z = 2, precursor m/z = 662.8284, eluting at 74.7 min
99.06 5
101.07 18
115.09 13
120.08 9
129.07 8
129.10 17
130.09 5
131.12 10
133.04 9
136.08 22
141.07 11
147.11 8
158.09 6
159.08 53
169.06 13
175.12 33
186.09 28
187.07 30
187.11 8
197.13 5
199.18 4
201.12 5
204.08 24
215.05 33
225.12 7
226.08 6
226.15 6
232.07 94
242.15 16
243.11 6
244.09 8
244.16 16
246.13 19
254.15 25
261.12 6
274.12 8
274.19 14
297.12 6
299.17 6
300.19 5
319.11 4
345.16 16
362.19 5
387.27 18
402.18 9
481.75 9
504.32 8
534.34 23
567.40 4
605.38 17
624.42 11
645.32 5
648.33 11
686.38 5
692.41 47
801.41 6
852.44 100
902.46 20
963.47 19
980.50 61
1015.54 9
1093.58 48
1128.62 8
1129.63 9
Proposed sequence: AC[Carbamidomethyl]LQC[Carbamidomethyl]SAFLVR (firm, 99%)
PTMs: carbamidomethylation on C2 and carbamidomethylation on C5
Molecular formula: C56H93N17O16S2
Calculated mass: 1323.6428 Da
Share of listed intensity explained: 62%
Backbone bonds with an ion: 9 of 10
Species: Dicentrarchus labrax
Observed mass: 1323.642 Da
Cleavage: one end was not made by the enzyme
Stretches of unproven order: A1-C2
Ion assignments:
99.06 5 ?
101.07 18 imm. Q
115.09 13 ?
120.08 9 imm. F
129.07 8 ?
129.10 17 ?
130.09 5 ?
131.12 10 ?
133.04 9 imm. C(cam)
136.08 22 ?
141.07 11 int SA-H2O
147.11 8 ?
158.09 6 y1-NH3
159.08 53 int SA
169.06 13 ?
175.12 33 y1
186.09 28 ?
187.07 30 ?
187.11 8 ?
197.13 5 ?
199.18 4 ?
201.12 5 ?
204.08 24 a2
215.05 33 ?
225.12 7 ?
226.08 6 ?
226.15 6 ?
232.07 94 b2
242.15 16 int LQ
243.11 6 ?
244.09 8 ?
244.16 16 ?
246.13 19 int C[Carbamidomethyl]L-CO
254.15 25 ?
261.12 6 ?
274.12 8 int C[Carbamidomethyl]L
274.19 14 y2
297.12 6 ?
299.17 6 ?
300.19 5 ?
319.11 4 int C[Carbamidomethyl]SA
345.16 16 b3
362.19 5 ?
387.27 18 y3
402.18 9 int C[Carbamidomethyl]LQ
481.75 9 y8-H2O++
504.32 8 ?
534.34 23 y4
567.40 4 ?
605.38 17 y5
624.42 11 ?
645.32 5 ?
648.33 11 ?
686.38 5 ?
692.41 47 y6
801.41 6 ?
852.44 100 y7
902.46 20 ?
963.47 19 y8-NH3
980.50 61 y8
1015.54 9 ?
1093.58 48 y9
1128.62 8 ?
1129.63 9 ?

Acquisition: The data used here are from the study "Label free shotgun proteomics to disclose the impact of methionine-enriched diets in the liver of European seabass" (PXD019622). Sample origin: Dicentrarchus labrax. The sample: material: liver; time: 85 days of feeding. Enzyme: trypsin. Note that the instrument was Q Exactive.